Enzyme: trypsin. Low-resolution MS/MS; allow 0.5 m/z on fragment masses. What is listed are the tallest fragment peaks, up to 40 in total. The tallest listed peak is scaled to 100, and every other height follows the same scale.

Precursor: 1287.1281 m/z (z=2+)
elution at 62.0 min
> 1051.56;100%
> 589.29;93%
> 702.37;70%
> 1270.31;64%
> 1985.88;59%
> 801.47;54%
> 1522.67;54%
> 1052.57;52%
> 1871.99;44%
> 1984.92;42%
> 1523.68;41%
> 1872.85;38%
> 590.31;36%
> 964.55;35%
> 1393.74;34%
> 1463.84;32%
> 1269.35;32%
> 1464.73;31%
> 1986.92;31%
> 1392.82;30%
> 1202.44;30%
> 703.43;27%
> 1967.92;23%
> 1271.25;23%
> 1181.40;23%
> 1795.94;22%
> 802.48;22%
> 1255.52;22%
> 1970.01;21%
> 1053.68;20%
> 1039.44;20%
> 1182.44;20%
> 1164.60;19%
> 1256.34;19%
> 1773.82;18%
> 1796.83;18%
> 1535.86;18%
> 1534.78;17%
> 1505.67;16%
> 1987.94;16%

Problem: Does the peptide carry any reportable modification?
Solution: Yes, it carries oxidation on M9.

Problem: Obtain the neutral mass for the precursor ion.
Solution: Applying (m/z − 1.00728) × 2 yields 2572.242 Da.

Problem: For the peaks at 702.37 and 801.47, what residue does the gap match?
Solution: The spacing of 99.10 matches valine (V), whose residue mass is 99.07.

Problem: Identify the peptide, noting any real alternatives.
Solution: VAQYSTQNM[+15.9949]AANNISYVIWQQK (confident)

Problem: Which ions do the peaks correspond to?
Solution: 589.29 is y4, 590.31 is y4 isotope, 702.37 is y5, 703.43 is y5 isotope, 801.47 is y6, 802.48 is y6 isotope, 964.55 is y7, 1039.44 is b9, 1051.56 is y8, 1052.57 is y8 isotope, 1164.60 is y9, 1181.40 is b11, 1182.44 is b11 isotope, 1202.44 is y20^2+, 1392.82 is y11, 1463.84 is y12, 1464.73 is y12 isotope, 1505.67 is b14-17, 1522.67 is b14, 1523.68 is b14 isotope, 1534.78 is y13, 1535.86 is y13 isotope, 1795.94 is y15, 1796.83 is y15 isotope, 1871.99 is b17, 1872.85 is b17 isotope, 1967.92 is b18-17, 1984.92 is b18, 1985.88 is b18 isotope

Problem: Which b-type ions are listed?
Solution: b9, b11, b14, b17 and b18.